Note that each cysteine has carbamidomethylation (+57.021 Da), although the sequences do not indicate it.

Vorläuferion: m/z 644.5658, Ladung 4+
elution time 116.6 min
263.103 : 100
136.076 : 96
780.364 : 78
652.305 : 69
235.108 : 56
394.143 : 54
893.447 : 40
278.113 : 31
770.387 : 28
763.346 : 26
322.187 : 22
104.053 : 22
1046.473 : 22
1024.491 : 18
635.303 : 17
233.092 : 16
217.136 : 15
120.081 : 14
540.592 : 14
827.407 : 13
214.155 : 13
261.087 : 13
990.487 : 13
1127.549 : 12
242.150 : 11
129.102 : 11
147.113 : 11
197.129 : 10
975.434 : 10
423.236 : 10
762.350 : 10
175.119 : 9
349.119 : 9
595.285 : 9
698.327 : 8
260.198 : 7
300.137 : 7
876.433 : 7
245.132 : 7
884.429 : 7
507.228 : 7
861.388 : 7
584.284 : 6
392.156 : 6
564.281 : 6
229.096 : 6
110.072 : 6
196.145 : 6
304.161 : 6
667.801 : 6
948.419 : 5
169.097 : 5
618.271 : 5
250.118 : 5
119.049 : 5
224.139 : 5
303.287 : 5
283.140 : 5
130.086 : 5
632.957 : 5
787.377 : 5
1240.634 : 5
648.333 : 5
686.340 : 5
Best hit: VKDTEDVPMILVGNKCDLEDER
Reliability: 90%
Elemental formula: C107H179N29O40S2
Precursor error: +1.4 ppm
Matched intensity: 9%
From protein: Ras-related protein Rap-1A (RAP1A, P62834)
Position in protein: 103-124
Organism: Homo sapiens
Observed mass: 2574.234 Da
Annotated peaks:
* 104.053 = immonium M
* 175.119 = y1
* 304.161 = y2
* 618.271 = y10^2+
* 667.801 = y11^2+
* 787.377 = b7
* 884.429 = b8
* 1046.473 = y8-18
* 1127.549 = b20-18^2+
Probable second peptide in the scan: DFMIQGGDFTR (2+, m/z 643.80): b2 263.103, b3 394.143, y3 423.236, b4 507.228, y5 595.285, y6 652.305, y7 780.364, y8 893.447, y9 1024.491

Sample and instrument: Origin (species): Homo sapiens. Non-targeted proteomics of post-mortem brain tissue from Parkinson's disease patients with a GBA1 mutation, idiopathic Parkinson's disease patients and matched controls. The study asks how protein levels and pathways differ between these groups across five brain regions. Recorded for this sample: material: brain tissue; clinical group: idiopathic Parkinson's disease. enzyme=trypsin. How were the spectra acquired? On Q Exactive HF, using HCD.